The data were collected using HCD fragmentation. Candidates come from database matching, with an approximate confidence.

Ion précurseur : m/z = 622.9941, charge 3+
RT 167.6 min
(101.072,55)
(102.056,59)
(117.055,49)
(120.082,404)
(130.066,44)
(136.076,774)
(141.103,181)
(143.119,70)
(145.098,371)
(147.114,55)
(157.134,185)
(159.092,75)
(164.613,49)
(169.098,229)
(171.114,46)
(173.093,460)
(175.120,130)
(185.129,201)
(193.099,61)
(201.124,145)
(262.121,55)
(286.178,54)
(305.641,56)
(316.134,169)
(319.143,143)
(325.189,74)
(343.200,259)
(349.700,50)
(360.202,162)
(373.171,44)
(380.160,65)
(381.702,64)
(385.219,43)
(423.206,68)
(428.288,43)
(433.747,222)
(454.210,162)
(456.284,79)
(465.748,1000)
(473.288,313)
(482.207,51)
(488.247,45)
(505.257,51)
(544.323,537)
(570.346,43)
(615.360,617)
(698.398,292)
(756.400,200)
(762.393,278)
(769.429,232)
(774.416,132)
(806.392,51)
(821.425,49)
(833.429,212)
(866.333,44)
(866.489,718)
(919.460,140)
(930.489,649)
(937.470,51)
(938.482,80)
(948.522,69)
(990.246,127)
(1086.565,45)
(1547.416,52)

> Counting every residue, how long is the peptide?
It contains 19 residues.

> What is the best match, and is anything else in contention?
TALGIGGFGYPAM[Oxidation]AAINAR [99%]

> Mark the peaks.
465.748 = y9²⁺ | 136.076 = immonium Y | 866.489 = y9-CH4SO | 930.489 = y9 | 615.360 = y6 | 544.323 = y5 | 173.093 = b2 | 120.082 = immonium F | 145.098 = a2 | 473.288 = y4 | 698.398 = y7-CH4SO | 762.393 = y7 | 343.200 = b4 | 169.098 = internal PA | 433.747 = y9-CH4SO²⁺ | 833.429 = y8 | 185.129 = internal AL | 756.400 = b9-H2O | 157.134 = internal AL-CO | 141.103 = internal PA-CO | 316.134 = internal PAM[Oxidation] | 360.202 = y3 | 319.143 = internal GGFG | 919.460 = b10-H2O | 774.416 = b9 | 175.120 = y1 | 456.284 = b5 | 325.189 = b4-H2O | 143.119 = internal LG-CO | 381.702 = y7²⁺ | 262.121 = internal GGF | 286.178 = b3 | 937.470 = b10 | 349.700 = y7-CH4SO²⁺ | 171.114 = internal LG | 428.288 = a5

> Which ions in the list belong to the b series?
b2, b3, b4, b5, b9 and b10.

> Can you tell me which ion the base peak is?
You are looking at y9²⁺ at m/z 465.748, which corresponds to the last 9 residues (PAMAAINAR), charge 2+.

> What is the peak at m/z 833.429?
m/z 833.429 is labelled y8, which refers to the last 8 residues (AMAAINAR), charge 1+.

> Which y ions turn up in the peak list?
y1, y3, y4, y5, y6, y7, y8 and y9.